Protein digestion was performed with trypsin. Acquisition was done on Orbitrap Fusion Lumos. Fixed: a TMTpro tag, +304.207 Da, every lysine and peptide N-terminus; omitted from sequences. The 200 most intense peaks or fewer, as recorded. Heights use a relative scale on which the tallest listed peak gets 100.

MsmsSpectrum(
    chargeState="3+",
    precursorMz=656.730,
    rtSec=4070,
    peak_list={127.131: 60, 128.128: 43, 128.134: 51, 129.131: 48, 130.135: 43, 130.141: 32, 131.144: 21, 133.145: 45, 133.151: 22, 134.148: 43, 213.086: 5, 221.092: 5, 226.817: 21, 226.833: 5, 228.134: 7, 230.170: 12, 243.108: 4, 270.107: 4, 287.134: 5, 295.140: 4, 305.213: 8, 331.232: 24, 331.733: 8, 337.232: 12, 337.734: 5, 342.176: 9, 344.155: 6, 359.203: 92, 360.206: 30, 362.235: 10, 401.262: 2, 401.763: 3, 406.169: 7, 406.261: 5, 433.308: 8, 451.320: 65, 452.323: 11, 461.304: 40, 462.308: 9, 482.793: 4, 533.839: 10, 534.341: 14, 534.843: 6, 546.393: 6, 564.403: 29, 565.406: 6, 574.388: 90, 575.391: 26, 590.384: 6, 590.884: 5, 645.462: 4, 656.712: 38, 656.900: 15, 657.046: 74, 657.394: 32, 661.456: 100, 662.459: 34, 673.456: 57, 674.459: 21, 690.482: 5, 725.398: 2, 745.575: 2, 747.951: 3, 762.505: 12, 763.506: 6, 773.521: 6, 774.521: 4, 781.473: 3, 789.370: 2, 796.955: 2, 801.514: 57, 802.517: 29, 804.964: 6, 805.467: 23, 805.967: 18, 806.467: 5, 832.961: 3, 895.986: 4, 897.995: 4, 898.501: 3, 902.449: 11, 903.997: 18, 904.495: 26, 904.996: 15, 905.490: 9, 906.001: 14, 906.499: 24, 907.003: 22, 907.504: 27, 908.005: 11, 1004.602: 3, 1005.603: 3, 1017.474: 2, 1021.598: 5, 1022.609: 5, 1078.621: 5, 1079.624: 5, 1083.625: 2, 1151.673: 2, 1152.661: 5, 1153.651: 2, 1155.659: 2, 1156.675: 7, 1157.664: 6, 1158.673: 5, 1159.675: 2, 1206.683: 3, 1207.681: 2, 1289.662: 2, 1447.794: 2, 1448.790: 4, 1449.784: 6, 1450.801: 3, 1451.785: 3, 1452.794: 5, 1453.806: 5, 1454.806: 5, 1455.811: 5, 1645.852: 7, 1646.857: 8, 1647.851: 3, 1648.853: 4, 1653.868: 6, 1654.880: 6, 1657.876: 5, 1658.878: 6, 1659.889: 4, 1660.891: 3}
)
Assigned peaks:
ion	m/z
y3	661.456
b3	574.388
y1	451.320
reporter	127.131
b4	673.456
b5	801.514
reporter	128.134
reporter	129.131
reporter	133.145
reporter	128.128
reporter	130.135
reporter	134.148
b2	461.304
y3 13C	662.459
reporter	130.141
y2	564.403
b5 13C	802.517
b3 13C	575.391
y3++	331.232
reporter	133.151
reporter	131.144
b4 13C	674.459
y4	762.505
y1 13C	452.323
b1	362.235
b2 13C	462.308
y3++ 13C	331.733
a2	433.308
cleaved tag	305.213
internal QYGG	406.169
internal VQ	228.134
internal GGQT	344.155
a3	546.393
y2 13C	565.406
y4 13C	763.506
a5	773.521
b8	1078.621
b7 13C	1022.609
internal YG	221.092
b7	1021.598
b8 13C	1079.624
internal GQT	287.134
a5 13C	774.521
a4	645.462
internal GGQ	243.108
b9	1206.683
y7	1004.602
y7 13C	1005.603
b9 13C	1207.681
Peptide call: GVIVQYGGQTPLK
Certainty: 99%
Modified residues: only the fixed ones; Theoretical neutral mass: 1967.1701 Da; Matched intensity: 59%; Backbone bonds with an ion: 12 of 12; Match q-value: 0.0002; Neutral mass: 1967.168 Da; Order not shown by the fragments: none